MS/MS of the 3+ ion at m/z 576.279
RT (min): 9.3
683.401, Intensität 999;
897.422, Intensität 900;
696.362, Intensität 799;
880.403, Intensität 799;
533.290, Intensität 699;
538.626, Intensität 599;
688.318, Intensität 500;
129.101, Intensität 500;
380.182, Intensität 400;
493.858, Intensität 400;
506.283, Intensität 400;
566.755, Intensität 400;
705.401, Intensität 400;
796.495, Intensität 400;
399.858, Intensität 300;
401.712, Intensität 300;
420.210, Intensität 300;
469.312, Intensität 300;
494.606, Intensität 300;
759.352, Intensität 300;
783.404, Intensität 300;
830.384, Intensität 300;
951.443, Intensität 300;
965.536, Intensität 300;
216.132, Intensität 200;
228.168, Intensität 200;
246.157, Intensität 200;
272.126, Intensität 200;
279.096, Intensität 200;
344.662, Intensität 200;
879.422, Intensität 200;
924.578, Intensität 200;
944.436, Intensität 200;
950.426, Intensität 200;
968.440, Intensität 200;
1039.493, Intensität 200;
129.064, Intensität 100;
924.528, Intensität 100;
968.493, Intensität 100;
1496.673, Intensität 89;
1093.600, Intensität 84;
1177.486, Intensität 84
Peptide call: SKESQQAANSYLDSAK
Probability correct: 0.99
Modified residues: none; Chemical formula: C71H115N21O29; Bond coverage: 8 of 15; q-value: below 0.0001; Order not shown by the fragments: S1-K2, E3-Q6, D13-K16
Marked peaks:
420.210: y4
533.290: y5
696.362: y6
897.422: y8
968.440: y9
1039.493: y10
216.132: b2
688.318: b6
344.662: b6++
759.352: b7
380.182: b7++
830.384: b8
944.436: b9
129.101: y1-H2O
879.422: y8-H2O
880.403: y8-NH3
951.443: y9-NH3
272.126: b5-NH3++
1177.486: b11-NH3

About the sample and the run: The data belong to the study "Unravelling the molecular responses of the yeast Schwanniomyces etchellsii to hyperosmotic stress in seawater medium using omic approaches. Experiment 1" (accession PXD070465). Experimental condition: organism: Schwanniomyces etchellsii; strain: CECT 11406; material: yeast cells. The proteins were cleaved with trypsin. Measured on TripleTOF 6600+.